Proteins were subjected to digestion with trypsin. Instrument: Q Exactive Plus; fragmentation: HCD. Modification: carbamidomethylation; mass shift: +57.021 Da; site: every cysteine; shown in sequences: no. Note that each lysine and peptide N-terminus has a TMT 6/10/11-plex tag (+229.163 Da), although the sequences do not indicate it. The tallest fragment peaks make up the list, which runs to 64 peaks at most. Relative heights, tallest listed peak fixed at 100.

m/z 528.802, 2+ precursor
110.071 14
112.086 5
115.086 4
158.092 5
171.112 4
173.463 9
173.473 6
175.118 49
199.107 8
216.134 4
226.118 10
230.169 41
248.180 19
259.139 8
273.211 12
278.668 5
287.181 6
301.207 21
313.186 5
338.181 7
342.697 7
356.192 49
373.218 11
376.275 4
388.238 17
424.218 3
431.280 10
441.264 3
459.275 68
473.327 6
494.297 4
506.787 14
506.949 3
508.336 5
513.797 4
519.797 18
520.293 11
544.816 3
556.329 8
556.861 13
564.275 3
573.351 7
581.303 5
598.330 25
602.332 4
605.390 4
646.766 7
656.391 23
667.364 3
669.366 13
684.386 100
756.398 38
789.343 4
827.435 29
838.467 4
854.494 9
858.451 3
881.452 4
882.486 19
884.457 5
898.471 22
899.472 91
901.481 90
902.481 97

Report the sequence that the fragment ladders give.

The precursor at m/z 528.802 with charge 2+ has a neutral mass of 1055.589 Da.

y ions read from the C-terminal end; the starting point is water plus a proton (19.018):
y1 175.118: +156.100 = R
y3 373.218: +198.100 = possibly P + T
y5 598.330: +225.112 = possibly P + Q
y6 669.366: +71.036 = A
y7 756.398: +87.032 = S
From the last y ion up to MH+: 300.20 = A with the terminal +229.16

Stepping through the b ions from the N-terminus, beginning from a proton (1.007):
b1 301.207: +300.200 = A with the terminal +229.16
b2 388.238: +87.031 = S
b3 459.275: +71.037 = A
b4 556.329: +97.054 = P
b5 684.386: +128.057 = Q
b7 882.486: +198.100 = possibly P + T
The gap from the last b ion to the whole peptide (MH+, less water) is 156.10, which corresponds to R

These steps get as far as ASAPQ<198.100>R, leaving the gaps open.

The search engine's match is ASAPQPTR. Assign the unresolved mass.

198.100 Da is PT, whose residues add up to 198.100.
Peptide mass: 1055.593 Da (calculated).

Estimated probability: 99%
Explained peaks:
- 175.118: y1
- 373.218: y3
- 598.330: y5
- 669.366: y6
- 756.398: y7
- 301.207: b1
- 388.238: b2
- 459.275: b3
- 556.329: b4
- 684.386: b5
- 882.486: b7
- 158.092: y1-NH3
- 259.139: y2-NH3
- 356.192: y3-NH3
- 581.303: y5-NH3
- 441.264: b3-H2O
- 667.364: b5-NH3
- 273.211: a1
- 431.280: a3
- 656.391: a5
- 854.494: a7
- 519.797: p-H2O++
- 520.293: p-NH3++
- 171.112: internal PT-CO
- 199.107: internal PT
- 226.118: internal PQ
- 424.218: internal PQPT
- 112.086: imm(R-NH3)
- 230.169: intact tag